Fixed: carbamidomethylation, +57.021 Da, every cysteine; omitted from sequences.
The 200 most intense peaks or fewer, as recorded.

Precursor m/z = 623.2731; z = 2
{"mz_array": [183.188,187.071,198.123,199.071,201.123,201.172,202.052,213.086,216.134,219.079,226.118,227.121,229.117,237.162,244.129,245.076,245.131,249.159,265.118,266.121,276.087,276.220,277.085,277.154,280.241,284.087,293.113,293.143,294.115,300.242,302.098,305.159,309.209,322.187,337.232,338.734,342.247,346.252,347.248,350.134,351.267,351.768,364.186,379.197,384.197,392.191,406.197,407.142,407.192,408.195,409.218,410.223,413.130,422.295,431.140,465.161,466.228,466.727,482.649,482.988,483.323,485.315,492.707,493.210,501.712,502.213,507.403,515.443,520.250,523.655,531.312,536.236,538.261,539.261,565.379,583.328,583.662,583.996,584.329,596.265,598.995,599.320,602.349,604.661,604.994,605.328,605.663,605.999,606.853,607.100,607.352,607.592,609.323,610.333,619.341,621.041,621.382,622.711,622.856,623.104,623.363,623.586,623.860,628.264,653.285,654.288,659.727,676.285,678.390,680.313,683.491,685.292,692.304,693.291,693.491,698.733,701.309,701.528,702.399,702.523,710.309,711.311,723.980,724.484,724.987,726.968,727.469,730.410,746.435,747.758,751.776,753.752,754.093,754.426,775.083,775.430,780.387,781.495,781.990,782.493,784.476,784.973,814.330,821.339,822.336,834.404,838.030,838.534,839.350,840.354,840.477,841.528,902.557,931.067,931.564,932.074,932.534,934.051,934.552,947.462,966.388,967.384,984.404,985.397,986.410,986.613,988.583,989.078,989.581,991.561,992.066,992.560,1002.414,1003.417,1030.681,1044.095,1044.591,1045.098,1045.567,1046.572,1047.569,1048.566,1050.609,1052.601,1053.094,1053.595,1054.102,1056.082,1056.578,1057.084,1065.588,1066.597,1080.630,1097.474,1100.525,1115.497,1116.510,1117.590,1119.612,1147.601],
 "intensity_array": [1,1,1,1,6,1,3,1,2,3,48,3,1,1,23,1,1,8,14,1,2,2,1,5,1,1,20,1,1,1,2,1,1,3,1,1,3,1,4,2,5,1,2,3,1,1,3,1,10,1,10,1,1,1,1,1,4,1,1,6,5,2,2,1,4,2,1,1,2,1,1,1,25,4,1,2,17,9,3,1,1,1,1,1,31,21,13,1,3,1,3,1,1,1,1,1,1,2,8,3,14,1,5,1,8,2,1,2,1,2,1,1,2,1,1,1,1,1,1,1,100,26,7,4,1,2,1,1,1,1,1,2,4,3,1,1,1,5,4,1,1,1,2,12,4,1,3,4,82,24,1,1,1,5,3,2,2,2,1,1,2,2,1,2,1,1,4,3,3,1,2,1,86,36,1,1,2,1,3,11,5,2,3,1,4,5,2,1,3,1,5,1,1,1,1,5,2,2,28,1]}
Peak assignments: 187.07 EG internal | 216.13 a_2 | 226.12 b_2-H2O | 227.12 b_2-H2O 13C | 244.13 b_2 | 245.08 DE internal | 245.13 b_2 13C | 249.16 IY-CO internal | 265.12 YE-CO internal | 266.12 YE-CO internal 13C | 277.15 IY internal | 284.09 EGD-H2O internal | 293.11 YE internal | 294.12 YE internal 13C | 302.10 EGD internal | 305.16 y_2-NH3 | 322.19 y_2 | 350.13 YEG internal | 379.20 a_3 | 392.19 y_3-NH3 | 406.20 IYE internal | 407.19 b_3 | 408.20 b_3 13C | 409.22 y_3 | 410.22 y_3 13C | 431.14 EGDE internal | 465.16 YEGD internal | 492.71 y_8-H2O++ | 493.21 y_8-H2O++ 13C | 501.71 y_8++ | 502.21 y_8++ 13C | 520.25 y_4-H2O | 536.24 b_4 | 538.26 y_4 | 539.26 y_4 13C | 653.29 y_5 | 654.29 y_5 13C | 692.30 y_6-H2O | 710.31 y_6 | 711.31 y_6 13C | 821.34 y_7-H2O | 822.34 y_7-H2O 13C | 839.35 y_7 | 840.35 y_7 13C | 984.40 y_8-H2O | 985.40 y_8-NH3 | 1002.41 y_8 | 1003.42 y_8 13C | 1115.50 y_9
Possible sequences:
1. [Carbamyl]-SIYEGDESFR (confidence 0.99)
Chemical formula: C53H76N14O21 | Theoretical neutral mass: 1244.5309 Da | Precursor mass error: +0.6 ppm | Bonds covered: 8 of 9 | Protein: RWD domain-containing protein 4 (RWDD4, Q6NW29) | Organism: Homo sapiens | Stretches of unproven order: F9-R10

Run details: The sample derives from Homo sapiens. Sample details: strain: BT-474; material: cultured breast cancer cells; extract: full proteome, hydrophilic strong anion exchange fractionation; fraction: 21. The digest was prepared with trypsin. Fragment ions were generated by HCD.